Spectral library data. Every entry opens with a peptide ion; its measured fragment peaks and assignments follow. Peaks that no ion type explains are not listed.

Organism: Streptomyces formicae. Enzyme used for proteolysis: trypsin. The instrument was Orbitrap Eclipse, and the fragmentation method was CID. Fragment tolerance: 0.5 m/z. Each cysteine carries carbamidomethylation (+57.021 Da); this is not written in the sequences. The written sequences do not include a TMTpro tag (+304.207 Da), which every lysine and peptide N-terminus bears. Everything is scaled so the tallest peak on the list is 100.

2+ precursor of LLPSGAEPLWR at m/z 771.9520
390.25 : 6 (a1)
418.26 : 38 (b1)
503.30 : 2 (a2)
531.37 : 56 (b2)
554.33 : 11 (y4-17 or y10-18^2)
571.36 : 53 (y4)
572.41 : 3 (y4 13C)
753.44 : 2 (y6-18)
828.24 : 8 (y7)
843.50 : 5 (b6)
972.55 : 61 (b7)
1012.51 : 100 (y9)
1013.43 : 15 (y9 13C)
1125.53 : 43 (y10)
1126.52 : 8 (y10 13C)
1182.76 : 12 (b9)
1368.83 : 3 (b10)
1369.79 : 3 (b10 13C)
Est. probability: 0.99

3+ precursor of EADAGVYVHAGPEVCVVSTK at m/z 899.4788
434.30 : 9 (b1)
451.34 : 19 (y1)
552.38 : 21 (y2)
620.36 : 43 (b3)
623.96 : 71 (b9^2)
639.45 : 56 (y3)
640.31 : 8 (y3 13C)
659.39 : 54 (b10^2)
687.89 : 60 (b11^2)
691.33 : 9 (b4)
725.98 : 6 (y11^2)
738.47 : 45 (y4)
739.47 : 9 (y4 13C)
748.45 : 17 (b5)
794.38 : 38 (y12^2)
801.32 : 27 (b13^2)
837.52 : 23 (y5)
843.94 : 10 (y13^2)
847.46 : 52 (b6)
850.61 : 85 (b14^2)
925.44 : 8 (y14^2)
930.47 : 28 (b15^2)
966.03 : 8 (y15-18^2)
979.94 : 50 (b16^2)
997.58 : 49 (y6)
998.61 : 17 (y6 13C)
1003.52 : 7 (y16^2)
1010.48 : 42 (b7)
1011.46 : 14 (b7 13C)
1029.55 : 47 (b17^2)
1039.05 : 29 (y17^2)
1064.06 : 9 (b18-18^2)
1073.10 : 15 (b18^2)
1096.67 : 21 (y7)
1109.59 : 93 (b8)
1110.58 : 28 (b8 13C)
1114.52 : 15 (b19-18^2)
1132.01 : 15 (y19^2)
1246.69 : 26 (b9)
1247.68 : 10 (b9 13C)
1317.57 : 8 (b10)
1322.75 : 52 (y9)
1323.72 : 23 (y9 13C)
1379.79 : 100 (y10)
1380.76 : 36 (y10 13C)
1450.84 : 40 (y11)
1451.78 : 21 (y11 13C)
1587.87 : 10 (y12)
Est. probability: 0.99